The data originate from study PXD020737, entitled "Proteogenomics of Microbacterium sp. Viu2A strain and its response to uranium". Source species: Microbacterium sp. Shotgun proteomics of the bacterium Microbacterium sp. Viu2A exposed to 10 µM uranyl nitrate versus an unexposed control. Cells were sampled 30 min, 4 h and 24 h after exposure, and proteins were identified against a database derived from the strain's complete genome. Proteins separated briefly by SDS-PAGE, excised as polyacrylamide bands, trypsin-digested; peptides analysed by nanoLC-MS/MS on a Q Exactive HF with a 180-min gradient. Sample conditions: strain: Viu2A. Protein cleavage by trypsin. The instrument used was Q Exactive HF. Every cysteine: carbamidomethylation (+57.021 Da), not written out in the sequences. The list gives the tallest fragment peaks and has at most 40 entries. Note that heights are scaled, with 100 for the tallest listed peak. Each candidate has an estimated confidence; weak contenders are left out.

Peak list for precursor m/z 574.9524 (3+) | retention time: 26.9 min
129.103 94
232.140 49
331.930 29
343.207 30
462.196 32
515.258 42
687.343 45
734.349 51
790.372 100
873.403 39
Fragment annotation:
* 232.140 = y2
* 462.196 = y4
* 734.349 = b6
* 790.372 = y8
Proposed peptides:
1. LREGYDKASAAVDDGR (confidence 90%)
Mass error: +1.2 ppm | Bond coverage: 4 of 15 | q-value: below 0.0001